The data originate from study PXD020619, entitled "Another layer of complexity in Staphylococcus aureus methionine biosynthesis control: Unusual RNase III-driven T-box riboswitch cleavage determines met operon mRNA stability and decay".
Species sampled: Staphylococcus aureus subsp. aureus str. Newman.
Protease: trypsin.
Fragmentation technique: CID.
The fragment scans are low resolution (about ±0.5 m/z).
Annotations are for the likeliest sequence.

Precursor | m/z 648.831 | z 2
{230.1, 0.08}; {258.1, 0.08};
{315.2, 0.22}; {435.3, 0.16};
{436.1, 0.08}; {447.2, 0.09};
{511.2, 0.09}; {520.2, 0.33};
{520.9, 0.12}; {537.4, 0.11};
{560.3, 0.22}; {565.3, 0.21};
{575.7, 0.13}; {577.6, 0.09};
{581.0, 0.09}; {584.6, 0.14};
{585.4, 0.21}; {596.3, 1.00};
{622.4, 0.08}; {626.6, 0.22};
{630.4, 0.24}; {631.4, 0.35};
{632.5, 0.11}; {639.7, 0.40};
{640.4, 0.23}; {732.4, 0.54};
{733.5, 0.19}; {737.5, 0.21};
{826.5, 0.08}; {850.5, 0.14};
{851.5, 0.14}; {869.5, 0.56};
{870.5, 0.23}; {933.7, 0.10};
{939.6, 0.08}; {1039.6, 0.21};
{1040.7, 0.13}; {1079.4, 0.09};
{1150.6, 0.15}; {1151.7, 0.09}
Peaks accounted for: 447.2 y4; 560.3 y5; 732.4 y7; 869.5 y8; 435.3 y8++; 1039.6 y10; 520.2 y10++; 258.1 b2; 315.2 b3; 565.3 b5; 622.4 b6; 737.5 b7; 850.5 b8; 1079.4 b10; 1150.6 b11; 230.1 a2; 639.7 p-H2O++; 733.5 y7 iso1; 870.5 y8 iso1; 1040.7 y10 iso1; 1151.7 b11 iso1
Sequences that fit:
1. [+57.0215]-AEGLHGDITQAK, probability 0.85
PTMs: carbamidomethylation on the N-terminus
Molecular formula: C54H89N17O20
Matched intensity: 55%
Bonds covered: 9 of 11
Species: Staphylococcus aureus
Observed mass: 1295.647 Da
Order not fixed by the main ion series: A1-E2, T9-Q10